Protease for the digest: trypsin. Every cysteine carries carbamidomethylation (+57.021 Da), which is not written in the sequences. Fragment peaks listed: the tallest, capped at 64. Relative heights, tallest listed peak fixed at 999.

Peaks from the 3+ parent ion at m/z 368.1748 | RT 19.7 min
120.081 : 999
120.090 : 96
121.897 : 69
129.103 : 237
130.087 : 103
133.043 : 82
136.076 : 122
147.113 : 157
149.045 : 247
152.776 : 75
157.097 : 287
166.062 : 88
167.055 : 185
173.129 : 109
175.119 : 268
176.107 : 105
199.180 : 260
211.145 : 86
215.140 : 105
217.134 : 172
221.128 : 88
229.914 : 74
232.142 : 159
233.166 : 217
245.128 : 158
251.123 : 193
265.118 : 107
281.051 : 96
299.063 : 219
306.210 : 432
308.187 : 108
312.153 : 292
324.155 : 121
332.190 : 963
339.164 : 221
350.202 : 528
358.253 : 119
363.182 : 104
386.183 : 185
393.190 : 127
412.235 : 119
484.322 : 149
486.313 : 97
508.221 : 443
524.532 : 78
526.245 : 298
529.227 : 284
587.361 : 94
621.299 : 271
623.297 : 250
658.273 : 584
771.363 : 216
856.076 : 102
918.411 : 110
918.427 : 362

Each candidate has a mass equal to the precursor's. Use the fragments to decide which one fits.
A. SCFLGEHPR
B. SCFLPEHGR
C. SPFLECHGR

C

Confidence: secure, 99%
Annotated peaks:
m/z 175.119: y1
m/z 232.142: y2
m/z 529.227: y4
m/z 265.118: y4++
m/z 658.273: y5
m/z 771.363: y6
m/z 386.183: y6++
m/z 918.427: y7
m/z 339.164: y8+++
m/z 157.097: a2
m/z 120.081: imm F
m/z 133.043: imm C(cam)